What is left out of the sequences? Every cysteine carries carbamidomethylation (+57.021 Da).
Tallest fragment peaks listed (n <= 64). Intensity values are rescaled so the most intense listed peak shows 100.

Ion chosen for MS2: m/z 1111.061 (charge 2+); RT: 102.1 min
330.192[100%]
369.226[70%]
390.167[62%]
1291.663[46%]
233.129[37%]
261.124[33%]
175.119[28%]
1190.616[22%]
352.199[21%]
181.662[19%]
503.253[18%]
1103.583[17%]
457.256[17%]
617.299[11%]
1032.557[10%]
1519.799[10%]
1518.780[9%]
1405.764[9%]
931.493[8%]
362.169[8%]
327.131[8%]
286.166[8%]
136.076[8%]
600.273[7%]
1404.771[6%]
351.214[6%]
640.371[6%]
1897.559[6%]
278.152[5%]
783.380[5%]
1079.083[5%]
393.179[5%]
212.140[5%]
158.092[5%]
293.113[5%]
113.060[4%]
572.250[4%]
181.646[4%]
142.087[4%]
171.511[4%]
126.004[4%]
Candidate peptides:
* EAPYELNITSATYQSAIPPR: firm
Mods: none
Elemental formula: C99H153N25O33
Calculated mass: 2220.1063 Da
Explained intensity: 53%
Backbone bonds with an ion: 10 of 19
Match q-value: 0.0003
Source protein: Immunogenic protein MPT64 (mpt64, P9WIN9)
Protein positions: 88-107
Fragment assignments:
136.076  Y immonium
158.092  y1-NH3
175.119  y1
351.214  y3-H2O
352.199  y3-NH3
369.226  y3
390.167  int. PYE
393.179  int. TYQ
503.253  int. PYEL
640.371  y6
931.493  y8
1032.557  y9
1103.583  y10
1190.616  y11
1291.663  y12
1404.771  y13
1405.764  y13 M+1
1518.780  y14

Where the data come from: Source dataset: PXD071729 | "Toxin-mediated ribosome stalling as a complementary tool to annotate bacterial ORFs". The specimen is from Mycobacterium tuberculosis H37Rv. Cultures induced with anhydrotetracycline 36 h, labelled with azidohomoalanine 12 h; newly synthesized proteins captured on alkyne click-chemistry resin, on-column trypsin digestion; label-free LC-MS/MS on Orbitrap Eclipse. Digest: trypsin. Measurements were performed with Orbitrap Eclipse as the instrument.